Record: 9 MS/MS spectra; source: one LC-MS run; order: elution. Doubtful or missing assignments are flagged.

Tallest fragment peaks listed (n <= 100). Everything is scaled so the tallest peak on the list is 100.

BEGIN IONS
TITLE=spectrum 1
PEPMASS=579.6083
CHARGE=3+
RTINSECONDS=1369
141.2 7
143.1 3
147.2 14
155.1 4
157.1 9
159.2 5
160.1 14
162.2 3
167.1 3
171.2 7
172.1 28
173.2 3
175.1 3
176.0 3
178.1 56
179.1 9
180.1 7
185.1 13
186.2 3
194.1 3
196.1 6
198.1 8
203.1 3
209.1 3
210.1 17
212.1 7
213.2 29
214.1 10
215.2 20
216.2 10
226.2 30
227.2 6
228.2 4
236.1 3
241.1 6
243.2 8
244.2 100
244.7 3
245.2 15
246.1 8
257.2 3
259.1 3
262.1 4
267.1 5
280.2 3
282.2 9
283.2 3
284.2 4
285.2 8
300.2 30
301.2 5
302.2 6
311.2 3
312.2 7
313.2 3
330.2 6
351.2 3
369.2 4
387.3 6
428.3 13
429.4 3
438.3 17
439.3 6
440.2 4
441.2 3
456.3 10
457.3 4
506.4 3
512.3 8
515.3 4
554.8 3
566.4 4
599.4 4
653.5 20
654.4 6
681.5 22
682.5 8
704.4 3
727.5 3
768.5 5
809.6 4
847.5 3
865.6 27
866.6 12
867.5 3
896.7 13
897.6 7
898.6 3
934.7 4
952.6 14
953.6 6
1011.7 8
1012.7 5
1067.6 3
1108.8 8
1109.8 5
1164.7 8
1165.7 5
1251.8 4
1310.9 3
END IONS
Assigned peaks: 244.2 is y2; 226.2 is y2-H2O; 172.1 is b3; 681.5 is y6; 215.2 is a4; 438.3 is y4-H2O; 147.2 is y1; 896.7 is y8; 456.3 is y4; 682.5 is y6 iso1; 1011.7 is y9; 243.2 is b4; 897.6 is y8 iso1; 312.2 is b5-H2O; 330.2 is b5; 1012.7 is y9 iso1; 457.3 is y4 iso1; 809.6 is y7; 704.4 is y13^2+; 506.4 is y9^2+
First choice: GGGASPDSPN(+0.98)SKPQPDPK
Confidence: 95%
Alternatives: nothing close
Precursor mass error: +1.0 ppm | Intensity explained: 35%

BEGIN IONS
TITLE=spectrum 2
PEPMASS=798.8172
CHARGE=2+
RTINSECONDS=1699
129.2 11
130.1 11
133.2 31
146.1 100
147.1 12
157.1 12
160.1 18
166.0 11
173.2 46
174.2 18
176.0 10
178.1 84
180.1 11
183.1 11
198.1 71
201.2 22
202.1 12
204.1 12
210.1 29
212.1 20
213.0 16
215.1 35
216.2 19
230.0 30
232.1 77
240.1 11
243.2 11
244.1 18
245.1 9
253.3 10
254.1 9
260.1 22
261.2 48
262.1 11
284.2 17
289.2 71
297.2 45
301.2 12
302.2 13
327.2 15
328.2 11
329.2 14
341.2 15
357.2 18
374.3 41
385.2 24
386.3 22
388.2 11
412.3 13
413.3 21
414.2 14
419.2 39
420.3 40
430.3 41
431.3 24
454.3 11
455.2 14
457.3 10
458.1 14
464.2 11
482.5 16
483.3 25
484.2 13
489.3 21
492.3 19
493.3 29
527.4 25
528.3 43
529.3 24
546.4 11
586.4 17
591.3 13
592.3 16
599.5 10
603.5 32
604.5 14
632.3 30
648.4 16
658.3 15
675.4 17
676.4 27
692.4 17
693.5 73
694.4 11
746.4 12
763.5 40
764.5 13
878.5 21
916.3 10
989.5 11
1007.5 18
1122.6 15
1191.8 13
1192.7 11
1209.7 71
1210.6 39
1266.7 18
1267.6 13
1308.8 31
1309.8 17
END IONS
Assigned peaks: 289.2 is b2; 1209.7 is y10; 261.2 is a2; 374.3 is y3; 763.5 is y6; 1210.6 is y10 iso1; 603.5 is y5; 1308.8 is y11; 489.3 is y4; 878.5 is y7; 1007.5 is y8; 586.4 is y5-NH3; 1309.8 is y11 iso1; 1122.6 is y9; 604.5 is y5 iso1; 764.5 is y6 iso1; 388.2 is b3; 989.5 is y8-H2O; 129.2 is b1; 457.3 is b4-H2O
First choice: (+57.02)-AC(+57.02)VSDEDC(+57.02)NDNLK
Confidence: 55%
Alternatives: nothing close

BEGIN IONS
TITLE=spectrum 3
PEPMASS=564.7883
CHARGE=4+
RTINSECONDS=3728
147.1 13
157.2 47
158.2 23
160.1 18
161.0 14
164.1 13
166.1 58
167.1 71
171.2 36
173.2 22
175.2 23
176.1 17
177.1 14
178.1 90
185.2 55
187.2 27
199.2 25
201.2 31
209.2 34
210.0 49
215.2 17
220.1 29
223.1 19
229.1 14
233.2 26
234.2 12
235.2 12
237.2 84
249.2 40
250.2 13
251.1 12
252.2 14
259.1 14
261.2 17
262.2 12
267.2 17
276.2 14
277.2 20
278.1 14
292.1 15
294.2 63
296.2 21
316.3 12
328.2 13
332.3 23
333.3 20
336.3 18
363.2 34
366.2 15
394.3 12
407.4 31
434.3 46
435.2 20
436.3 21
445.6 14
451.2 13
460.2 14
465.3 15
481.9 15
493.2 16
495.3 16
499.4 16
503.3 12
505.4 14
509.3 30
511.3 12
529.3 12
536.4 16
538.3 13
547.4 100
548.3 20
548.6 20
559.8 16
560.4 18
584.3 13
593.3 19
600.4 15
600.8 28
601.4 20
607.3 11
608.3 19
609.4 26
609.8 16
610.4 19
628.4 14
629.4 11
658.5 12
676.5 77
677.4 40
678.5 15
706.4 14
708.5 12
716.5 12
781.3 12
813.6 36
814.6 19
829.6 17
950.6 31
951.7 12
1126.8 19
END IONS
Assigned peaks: 547.4 is y5; 237.2 is b2; 676.5 is y6; 157.2 is y1-H2O; 434.3 is y4; 677.4 is y6 iso1; 813.6 is y7; 363.2 is y3; 209.2 is a2; 407.4 is y7^2+; 509.3 is b8^2+; 609.4 is b10^2+; 233.2 is b4^2+; 175.2 is y1; 548.3 is y5 iso1; 814.6 is y7 iso1; 336.3 is b3; 465.3 is b4; 276.2 is y2; 658.5 is y6-H2O
First choice: VHVEDENH(+57.02)ISLLHELASTR
Confidence: 35%
Alternatives: (+57.02)-VHVEDENHISLLHELASTR (confidence 15%); VHVEDE(+57.02)NHISLLHELASTR (confidence 10%); VHVED(+57.02)ENHISLLHELASTR (confidence 5%)
The fragments leave the site open.

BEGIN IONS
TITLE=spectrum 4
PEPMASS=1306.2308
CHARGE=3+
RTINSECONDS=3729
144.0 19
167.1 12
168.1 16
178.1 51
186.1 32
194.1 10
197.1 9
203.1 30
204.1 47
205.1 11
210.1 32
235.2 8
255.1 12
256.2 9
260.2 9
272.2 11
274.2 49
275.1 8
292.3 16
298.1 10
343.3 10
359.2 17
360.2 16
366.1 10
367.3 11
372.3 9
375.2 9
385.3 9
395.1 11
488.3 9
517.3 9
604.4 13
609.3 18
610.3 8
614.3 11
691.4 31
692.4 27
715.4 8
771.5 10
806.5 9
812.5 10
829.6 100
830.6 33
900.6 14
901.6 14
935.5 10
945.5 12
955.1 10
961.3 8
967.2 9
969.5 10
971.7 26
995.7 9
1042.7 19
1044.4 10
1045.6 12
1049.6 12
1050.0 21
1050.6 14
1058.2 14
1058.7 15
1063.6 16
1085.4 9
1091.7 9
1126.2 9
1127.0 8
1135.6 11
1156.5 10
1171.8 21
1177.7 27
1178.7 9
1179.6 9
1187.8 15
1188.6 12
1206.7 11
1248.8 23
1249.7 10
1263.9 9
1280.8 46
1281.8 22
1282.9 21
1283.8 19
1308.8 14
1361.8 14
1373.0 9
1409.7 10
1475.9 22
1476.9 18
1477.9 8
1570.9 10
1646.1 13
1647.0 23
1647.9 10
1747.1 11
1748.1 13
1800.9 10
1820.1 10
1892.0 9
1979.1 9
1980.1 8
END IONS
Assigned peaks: 829.6 is y22^3+; 691.4 is y6; 203.1 is a2; 1177.7 is y10; 1248.8 is y11; 1475.9 is y13; 1476.9 is y13 iso1; 359.2 is b3; 1063.6 is y9; 1361.8 is y12; 1058.2 is y19^2+; 1646.1 is y15; 1748.1 is y16 iso1; 604.4 is y5; 1045.6 is y9-H2O or a8; 1135.6 is b18^2+; 1747.1 is y16; 272.2 is y2; 343.3 is y3; 1249.7 is y11 iso1; 969.5 is b15^2+; 1800.9 is b14; 1085.4 is b17^2+; 1178.7 is y10 iso1; 488.3 is b4; 806.5 is y7; 715.4 is b11^2+
First choice: MVQEQC(+57.02)C(+57.02)HN(+0.98)QLEELHC(+57.02)ATGINLANEQDSC(+57.02)TAPR via the M+2 peak
Confidence: 65%
Alternatives: MVQEQ(+0.98)C(+57.02)C(+57.02)HNQLEELHC(+57.02)ATGINLANEQDSC(+57.02)TAPR via the M+2 peak (confidence 10%); MVQEQC(+57.02)C(+57.02)HNQ(+0.98)LEELHC(+57.02)ATGINLANEQDSC(+57.02)TAPR via the M+2 peak (confidence 10%)

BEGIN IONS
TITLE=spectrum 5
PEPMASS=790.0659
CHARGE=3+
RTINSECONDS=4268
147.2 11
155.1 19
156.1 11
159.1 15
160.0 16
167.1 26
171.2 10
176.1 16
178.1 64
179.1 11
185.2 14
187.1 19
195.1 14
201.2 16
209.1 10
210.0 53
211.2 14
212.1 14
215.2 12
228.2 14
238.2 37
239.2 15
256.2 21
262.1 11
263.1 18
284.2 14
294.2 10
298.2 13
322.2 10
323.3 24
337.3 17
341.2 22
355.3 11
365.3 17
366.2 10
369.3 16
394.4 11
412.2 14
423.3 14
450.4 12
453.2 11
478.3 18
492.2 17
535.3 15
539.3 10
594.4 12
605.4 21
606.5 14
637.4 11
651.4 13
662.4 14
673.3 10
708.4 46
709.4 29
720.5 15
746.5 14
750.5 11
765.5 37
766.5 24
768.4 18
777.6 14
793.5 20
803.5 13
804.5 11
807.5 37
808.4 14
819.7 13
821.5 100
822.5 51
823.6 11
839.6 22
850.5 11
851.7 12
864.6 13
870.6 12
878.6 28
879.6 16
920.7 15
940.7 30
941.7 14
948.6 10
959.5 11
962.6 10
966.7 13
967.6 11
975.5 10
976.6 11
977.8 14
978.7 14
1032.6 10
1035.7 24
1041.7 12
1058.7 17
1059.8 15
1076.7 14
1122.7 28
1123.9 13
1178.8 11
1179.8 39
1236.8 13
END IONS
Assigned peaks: no ion series assigned
First choice: none found

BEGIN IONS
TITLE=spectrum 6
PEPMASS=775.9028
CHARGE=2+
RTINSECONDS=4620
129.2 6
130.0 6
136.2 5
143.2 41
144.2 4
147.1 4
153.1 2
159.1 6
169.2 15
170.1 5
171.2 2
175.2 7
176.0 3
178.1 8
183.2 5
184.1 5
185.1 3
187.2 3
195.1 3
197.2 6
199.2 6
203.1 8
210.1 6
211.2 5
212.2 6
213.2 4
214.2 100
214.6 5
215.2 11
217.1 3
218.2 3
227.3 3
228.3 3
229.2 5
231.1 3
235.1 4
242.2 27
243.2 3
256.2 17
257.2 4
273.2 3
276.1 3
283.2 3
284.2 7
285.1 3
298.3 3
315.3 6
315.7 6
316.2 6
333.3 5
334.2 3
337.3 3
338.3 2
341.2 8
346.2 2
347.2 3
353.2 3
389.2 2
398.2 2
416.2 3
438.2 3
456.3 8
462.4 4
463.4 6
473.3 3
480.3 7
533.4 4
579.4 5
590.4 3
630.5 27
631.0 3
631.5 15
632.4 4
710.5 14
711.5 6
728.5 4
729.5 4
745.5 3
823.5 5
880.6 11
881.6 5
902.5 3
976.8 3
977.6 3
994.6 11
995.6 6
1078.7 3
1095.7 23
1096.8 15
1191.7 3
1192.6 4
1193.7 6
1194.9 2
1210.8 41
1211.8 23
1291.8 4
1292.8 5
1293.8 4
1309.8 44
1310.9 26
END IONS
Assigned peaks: 214.2 is a2; 1309.8 is y12; 1210.8 is y11; 242.2 is b2; 1310.9 is y12 iso1; 1211.8 is y11 iso1; 1095.7 is y10; 1096.8 is y10 iso1; 710.5 is y6; 880.6 is y8; 994.6 is y9; 341.2 is b3; 456.3 is b4; 175.2 is y1; 480.3 is y4; 316.2 is y3-NH3; 995.6 is y9 iso1; 315.3 is y3-H2O; 1193.7 is y11-NH3; 129.2 is b1; 463.4 is y4-NH3; 881.6 is y8 iso1; 333.3 is y3; 1292.8 is y12-NH3; 579.4 is y5; 1192.6 is y11-H2O; 1293.8 is y12-NH3 iso1; 728.5 is b7; 462.4 is y4-H2O; 1291.8 is y12-H2O; 1078.7 is y10-NH3; 1194.9 is y11-NH3 iso1
First choice: (+57.02)-AIVDTNGIMVFGTR
Confidence: 85%
Alternatives: nothing close
Precursor mass error: -0.8 ppm | Intensity explained: 55%

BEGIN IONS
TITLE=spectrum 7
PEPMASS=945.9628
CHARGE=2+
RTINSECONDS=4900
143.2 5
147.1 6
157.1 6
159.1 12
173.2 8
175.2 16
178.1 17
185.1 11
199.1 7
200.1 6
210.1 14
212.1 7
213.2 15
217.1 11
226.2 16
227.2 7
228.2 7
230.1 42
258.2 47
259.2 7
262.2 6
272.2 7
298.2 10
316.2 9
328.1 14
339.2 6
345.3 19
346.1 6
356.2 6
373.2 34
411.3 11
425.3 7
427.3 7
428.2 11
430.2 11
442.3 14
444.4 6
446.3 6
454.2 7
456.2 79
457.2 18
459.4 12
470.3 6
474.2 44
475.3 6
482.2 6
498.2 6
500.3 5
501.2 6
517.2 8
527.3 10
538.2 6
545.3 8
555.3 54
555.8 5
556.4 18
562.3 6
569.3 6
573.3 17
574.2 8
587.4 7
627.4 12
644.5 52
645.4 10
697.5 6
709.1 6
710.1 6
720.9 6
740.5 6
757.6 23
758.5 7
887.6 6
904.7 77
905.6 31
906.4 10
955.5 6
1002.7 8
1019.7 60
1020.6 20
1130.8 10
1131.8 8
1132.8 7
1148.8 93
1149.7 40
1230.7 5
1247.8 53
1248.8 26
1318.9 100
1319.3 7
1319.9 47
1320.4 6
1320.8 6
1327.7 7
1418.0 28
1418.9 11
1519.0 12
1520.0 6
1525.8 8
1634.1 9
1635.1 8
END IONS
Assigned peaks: 1318.9 is y12; 1148.8 is y10; 456.2 is b4-H2O; 904.7 is y8; 1019.7 is y9; 555.3 is b5-H2O; 1247.8 is y11; 644.5 is y6 or b6; 258.2 is b2; 474.2 is b4; 230.1 is a2; 1149.7 is y10 iso1; 373.2 is b3; 905.6 is y8 iso1; 1418.0 is y13; 1248.8 is y11 iso1; 757.6 is y7; 1020.6 is y9 iso1; 345.3 is a3 or y3; 457.2 is b4-H2O iso1; 573.3 is b5; 175.2 is y1; 442.3 is y4-NH3; 1519.0 is y14; 459.4 is y4; 627.4 is y6-NH3 or b6-NH3; 1418.9 is y13 iso1; 1130.8 is y10-H2O; 1634.1 is y15; 1635.1 is y15 iso1; 1002.7 is y9-NH3; 1131.8 is y10-H2O iso1; 545.3 is a5; 574.2 is b5 iso1; 587.4 is y5; 758.5 is y7 iso1; 887.6 is y8-NH3; 1520.0 is y14 iso1; 475.3 is b4 iso1; 740.5 is y7-NH3; 446.3 is a4
First choice: (+57.02)-AEDTVAVEDFLGQNGLR
Confidence: 65%
Alternatives: AE(+57.02)DTVAVEDFLGQNGLR (confidence 5%)
The fragments leave the site open.

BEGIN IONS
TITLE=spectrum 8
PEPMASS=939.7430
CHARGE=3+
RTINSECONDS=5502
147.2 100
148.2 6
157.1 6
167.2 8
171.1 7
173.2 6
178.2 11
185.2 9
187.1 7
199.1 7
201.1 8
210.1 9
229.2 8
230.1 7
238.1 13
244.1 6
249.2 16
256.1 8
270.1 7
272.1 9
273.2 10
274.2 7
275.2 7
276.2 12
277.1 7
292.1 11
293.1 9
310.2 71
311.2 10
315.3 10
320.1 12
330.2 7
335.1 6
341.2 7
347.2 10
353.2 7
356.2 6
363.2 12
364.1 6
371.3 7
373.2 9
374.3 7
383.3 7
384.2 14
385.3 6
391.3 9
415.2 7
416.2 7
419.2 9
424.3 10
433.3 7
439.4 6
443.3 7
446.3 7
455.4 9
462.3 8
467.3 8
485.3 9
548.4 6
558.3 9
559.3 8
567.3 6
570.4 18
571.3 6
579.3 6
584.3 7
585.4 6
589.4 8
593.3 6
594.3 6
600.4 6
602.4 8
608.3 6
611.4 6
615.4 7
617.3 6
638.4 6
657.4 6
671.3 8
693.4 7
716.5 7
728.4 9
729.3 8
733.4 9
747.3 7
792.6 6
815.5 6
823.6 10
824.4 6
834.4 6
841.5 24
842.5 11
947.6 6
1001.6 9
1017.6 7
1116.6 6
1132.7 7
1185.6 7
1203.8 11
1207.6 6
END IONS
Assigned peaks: 147.2 is y1; 310.2 is y2; 841.5 is y7 or b9; 570.4 is b6; 424.3 is b5-H2O; 823.6 is b9-H2O or y7-H2O; 728.4 is b8; 1001.6 is b10; 602.4 is b12^2+; 671.3 is b7; 187.1 is b2; 371.3 is b4; 1132.7 is b11; 353.2 is b4-H2O; 716.5 is b14^2+; 1185.6 is b12-H2O; 571.3 is b6 iso1
First choice: ADPSAQTGIC(+57.02)MAVEGDNC(+57.02)VFDGVIYQ
Confidence: 90%
Alternatives: nothing close
Precursor mass error: -0.7 ppm | Intensity explained: 33%

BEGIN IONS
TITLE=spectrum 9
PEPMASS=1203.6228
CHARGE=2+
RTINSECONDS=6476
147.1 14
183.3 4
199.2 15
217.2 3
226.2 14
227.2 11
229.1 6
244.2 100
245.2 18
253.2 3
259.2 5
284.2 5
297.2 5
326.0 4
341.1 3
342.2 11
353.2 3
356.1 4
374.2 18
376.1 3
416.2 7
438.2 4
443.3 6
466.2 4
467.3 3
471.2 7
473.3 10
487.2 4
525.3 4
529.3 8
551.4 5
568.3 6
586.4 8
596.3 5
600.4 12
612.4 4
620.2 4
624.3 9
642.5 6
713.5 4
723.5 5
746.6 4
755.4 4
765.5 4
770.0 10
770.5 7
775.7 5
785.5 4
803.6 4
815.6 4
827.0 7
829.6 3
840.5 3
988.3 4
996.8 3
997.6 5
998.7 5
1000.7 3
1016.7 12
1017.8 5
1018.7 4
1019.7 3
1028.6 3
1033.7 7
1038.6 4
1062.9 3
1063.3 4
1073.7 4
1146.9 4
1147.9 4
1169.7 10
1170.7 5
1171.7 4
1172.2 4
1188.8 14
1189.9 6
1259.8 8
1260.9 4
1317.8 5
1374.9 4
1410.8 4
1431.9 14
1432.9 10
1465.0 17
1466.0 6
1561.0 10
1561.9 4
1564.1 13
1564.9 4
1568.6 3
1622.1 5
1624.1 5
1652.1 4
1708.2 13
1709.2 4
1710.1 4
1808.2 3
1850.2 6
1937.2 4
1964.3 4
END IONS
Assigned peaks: no ion series assigned
First choice: not identified

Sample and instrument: The digestion used trypsin. The data were collected using HCD fragmentation. Fragment m/z values are accurate only to about 0.5.